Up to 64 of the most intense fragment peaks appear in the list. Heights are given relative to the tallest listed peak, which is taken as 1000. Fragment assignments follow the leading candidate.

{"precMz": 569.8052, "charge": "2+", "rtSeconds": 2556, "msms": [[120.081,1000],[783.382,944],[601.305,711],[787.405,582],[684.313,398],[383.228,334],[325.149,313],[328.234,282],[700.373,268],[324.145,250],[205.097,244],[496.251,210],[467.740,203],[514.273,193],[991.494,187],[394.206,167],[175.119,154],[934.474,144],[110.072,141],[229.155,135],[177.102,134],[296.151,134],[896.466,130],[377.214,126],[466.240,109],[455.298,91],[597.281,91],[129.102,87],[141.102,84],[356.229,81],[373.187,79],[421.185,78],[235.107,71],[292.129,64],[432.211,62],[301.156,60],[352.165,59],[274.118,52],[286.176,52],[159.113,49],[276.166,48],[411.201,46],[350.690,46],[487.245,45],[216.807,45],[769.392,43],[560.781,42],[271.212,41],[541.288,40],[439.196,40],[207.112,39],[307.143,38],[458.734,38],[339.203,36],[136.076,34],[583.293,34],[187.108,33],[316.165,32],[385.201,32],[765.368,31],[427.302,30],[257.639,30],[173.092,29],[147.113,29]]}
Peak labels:
m/z 175.12: y1
m/z 466.24: y4
m/z 597.28: y5
m/z 684.31: y6
m/z 783.38: y7
m/z 896.47: y8
m/z 356.23: b2
m/z 455.30: b3
m/z 765.37: y7-H2O
m/z 339.20: b2-NH3
m/z 328.23: a2
m/z 427.30: a3
m/z 274.12: internal-GFS-H2O
m/z 292.13: internal-GFS
m/z 120.08: imm(F)
Leading candidate: K(+114.04)IVSMGFSR
Reliability: 99%
Calculated monoisotopic mass: 1137.5965 Da | Mass error: -0.5 ppm | Backbone bonds with an ion: 6 of 8 | Observed mass: 1137.596 Da
Looks chimeric with: FGFSVSHTTR (2+), giving b2 205.10, y2 276.17, b3 352.17, y3 377.21, b4 439.20, y4 514.27, y5 601.31, y6 700.37, y7 787.41, y8 934.47, y9 991.49

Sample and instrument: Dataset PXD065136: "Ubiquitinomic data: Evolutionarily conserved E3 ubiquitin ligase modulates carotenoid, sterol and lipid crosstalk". This one is from Phaffia rhodozyma. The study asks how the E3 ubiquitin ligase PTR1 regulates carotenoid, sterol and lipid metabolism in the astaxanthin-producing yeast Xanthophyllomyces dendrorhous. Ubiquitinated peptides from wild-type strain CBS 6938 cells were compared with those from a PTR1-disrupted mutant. The sample: strain: CBS 6938; genotype: wild type; material: cells; time: 12 h culture; extract: K-ε-GG ubiquitin remnant peptide enrichment. Cleaved with trypsin. Instrument = Q Exactive HF-X; fragmentation = HCD.